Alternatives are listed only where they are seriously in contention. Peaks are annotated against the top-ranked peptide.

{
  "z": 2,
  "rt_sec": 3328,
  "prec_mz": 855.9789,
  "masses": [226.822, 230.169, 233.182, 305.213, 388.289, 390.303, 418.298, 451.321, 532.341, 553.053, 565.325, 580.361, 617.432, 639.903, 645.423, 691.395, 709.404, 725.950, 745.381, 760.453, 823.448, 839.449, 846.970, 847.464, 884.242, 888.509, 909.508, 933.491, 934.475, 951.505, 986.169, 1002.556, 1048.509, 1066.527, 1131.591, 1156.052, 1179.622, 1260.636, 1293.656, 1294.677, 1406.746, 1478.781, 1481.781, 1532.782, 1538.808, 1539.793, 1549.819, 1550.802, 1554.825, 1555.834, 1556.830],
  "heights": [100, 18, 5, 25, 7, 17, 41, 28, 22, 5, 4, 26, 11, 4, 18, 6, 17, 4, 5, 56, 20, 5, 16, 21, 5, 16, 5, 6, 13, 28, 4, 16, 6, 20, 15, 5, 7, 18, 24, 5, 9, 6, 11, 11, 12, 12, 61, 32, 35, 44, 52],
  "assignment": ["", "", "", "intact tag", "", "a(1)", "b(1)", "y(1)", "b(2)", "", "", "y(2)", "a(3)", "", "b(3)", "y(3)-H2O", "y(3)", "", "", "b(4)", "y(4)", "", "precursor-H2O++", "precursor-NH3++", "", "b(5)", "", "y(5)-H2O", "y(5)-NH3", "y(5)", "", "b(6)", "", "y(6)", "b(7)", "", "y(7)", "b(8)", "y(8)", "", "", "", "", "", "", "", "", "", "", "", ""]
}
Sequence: [+304.2071]-LNLDQNEEK[+304.2071] 0.99
Formula: C61[13C]14H125N15[15N]4O25
Theoretical neutral mass: 1709.9445 Da
Bonds covered: 8 of 8
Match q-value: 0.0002
Organism: Bdellovibrio bacteriovorus
Measured neutral mass: 1709.943 Da
Residues whose order the peaks leave open: none

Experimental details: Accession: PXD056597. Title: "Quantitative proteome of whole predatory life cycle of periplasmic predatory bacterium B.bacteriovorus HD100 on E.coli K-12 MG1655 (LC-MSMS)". The sample derives from Bdellovibrio bacteriovorus HD100. Experimental condition: strain: HD100 and K-12 MG1655; material: cell pellet; genotype: wild type; medium: Ca/HEPES buffer. Peptides were produced with trypsin as the protease. The measurements were made on Orbitrap Fusion Lumos.